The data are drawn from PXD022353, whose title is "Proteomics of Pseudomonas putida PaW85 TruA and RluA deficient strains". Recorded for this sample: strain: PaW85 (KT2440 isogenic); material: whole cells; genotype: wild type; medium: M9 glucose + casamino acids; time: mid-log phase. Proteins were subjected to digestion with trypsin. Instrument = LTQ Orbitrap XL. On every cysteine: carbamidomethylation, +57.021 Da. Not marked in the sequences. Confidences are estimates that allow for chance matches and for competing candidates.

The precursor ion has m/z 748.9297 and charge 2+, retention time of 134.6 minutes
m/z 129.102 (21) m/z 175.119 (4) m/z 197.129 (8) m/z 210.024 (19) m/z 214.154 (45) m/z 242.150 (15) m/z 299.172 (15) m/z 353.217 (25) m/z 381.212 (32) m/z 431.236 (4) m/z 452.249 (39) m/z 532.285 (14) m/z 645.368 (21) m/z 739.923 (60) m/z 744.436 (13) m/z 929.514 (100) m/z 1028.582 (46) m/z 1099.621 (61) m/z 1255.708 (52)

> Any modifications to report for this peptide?
Nope.

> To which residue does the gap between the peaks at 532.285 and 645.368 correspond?
Gap of 113.083 observed, consistent with residue mass 113.084 for leucine or isoleucine (L/I).

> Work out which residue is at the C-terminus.
The residue is arginine (R).

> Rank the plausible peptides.
QIGVAVGQVITGQAR (firm, 99%)

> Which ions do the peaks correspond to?
175.119 [y1]; 431.236 [y4]; 532.285 [y5]; 645.368 [y6]; 744.436 [y7]; 929.514 [y9]; 1028.582 [y10]; 1099.621 [y11]; 1255.708 [y13]; 242.150 [b2]; 299.172 [b3]; 381.212 [b4-NH3]; 452.249 [b5-NH3]; 214.154 [a2]; 739.923 [precursor-H2O(2+)]